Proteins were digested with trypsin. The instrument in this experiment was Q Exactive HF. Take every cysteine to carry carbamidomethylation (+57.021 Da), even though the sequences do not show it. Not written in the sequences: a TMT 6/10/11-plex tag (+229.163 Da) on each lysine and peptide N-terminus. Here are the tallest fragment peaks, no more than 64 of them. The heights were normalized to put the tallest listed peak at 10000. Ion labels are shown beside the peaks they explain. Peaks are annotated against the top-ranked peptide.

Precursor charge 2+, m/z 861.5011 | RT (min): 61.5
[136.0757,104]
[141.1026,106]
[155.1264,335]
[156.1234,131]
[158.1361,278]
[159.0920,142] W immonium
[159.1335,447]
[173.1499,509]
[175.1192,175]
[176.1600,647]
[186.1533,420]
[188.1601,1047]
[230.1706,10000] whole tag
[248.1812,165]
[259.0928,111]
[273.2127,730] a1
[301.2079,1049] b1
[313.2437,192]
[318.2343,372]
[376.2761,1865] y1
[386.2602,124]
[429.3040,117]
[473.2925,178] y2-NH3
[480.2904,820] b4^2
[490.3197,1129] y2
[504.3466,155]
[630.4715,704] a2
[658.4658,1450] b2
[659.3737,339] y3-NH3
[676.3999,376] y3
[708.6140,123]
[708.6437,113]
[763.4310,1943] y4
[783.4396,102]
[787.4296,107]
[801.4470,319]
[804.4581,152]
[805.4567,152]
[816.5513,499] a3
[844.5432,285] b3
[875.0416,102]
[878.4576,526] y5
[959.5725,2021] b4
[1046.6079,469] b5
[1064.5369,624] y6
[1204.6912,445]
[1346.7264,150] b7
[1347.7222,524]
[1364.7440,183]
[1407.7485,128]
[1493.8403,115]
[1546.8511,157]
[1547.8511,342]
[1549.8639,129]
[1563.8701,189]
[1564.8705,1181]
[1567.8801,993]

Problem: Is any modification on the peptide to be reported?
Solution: No reportable modification.

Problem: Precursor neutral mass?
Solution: A neutral mass of 1720.988 Da follows from (m/z − 1.00728) × 2.

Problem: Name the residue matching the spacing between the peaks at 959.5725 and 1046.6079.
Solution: The peaks are 87.0354 apart, matching serine (S) with residue mass 87.0320.

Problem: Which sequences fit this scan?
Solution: {"AKWDSWNK": "99%"}